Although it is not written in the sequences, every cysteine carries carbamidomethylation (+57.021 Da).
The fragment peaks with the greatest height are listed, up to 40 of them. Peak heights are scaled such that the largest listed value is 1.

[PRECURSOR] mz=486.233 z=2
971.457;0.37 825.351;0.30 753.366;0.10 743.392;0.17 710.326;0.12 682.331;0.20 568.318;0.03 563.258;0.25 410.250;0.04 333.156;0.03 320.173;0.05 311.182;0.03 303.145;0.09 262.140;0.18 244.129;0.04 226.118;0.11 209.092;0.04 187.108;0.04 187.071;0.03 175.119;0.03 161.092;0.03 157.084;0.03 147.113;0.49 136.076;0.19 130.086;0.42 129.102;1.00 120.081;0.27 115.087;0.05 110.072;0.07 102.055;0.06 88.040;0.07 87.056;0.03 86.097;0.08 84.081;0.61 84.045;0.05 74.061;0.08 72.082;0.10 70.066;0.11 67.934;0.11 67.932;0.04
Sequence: YRENFDK 0.95
Modifications: none | Matched intensity: 78% | Bond coverage: 4 of 6 | Order not fixed by the main ion series: Y1-R2, E3-N4
Marked peaks: 147.11 -> y1, 262.14 -> y2, 320.17 -> b2, 563.26 -> b4, 710.33 -> b5, 825.35 -> b6, 129.10 -> y1-18, 130.09 -> y1-17, 244.13 -> y2-18, 303.15 -> b2-17, 682.33 -> a5, 971.46 -> precursor, 84.05 -> imm(E-18), 84.08 -> imm(K-17), 87.06 -> imm(N), 88.04 -> imm(D), 102.06 -> imm(E), 120.08 -> imm(F), 136.08 -> imm(Y)

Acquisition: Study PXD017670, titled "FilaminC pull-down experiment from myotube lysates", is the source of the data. Organisms in this study: Homo sapiens and Mus musculus. Sample conditions: strain: C2 myotubes; material: myotube lysate pull-down eluate (gel band). Cleavage enzyme: trypsin. For these measurements the instrument was Q Exactive. Charge deconvolution was applied to those fragments whose charge was readable.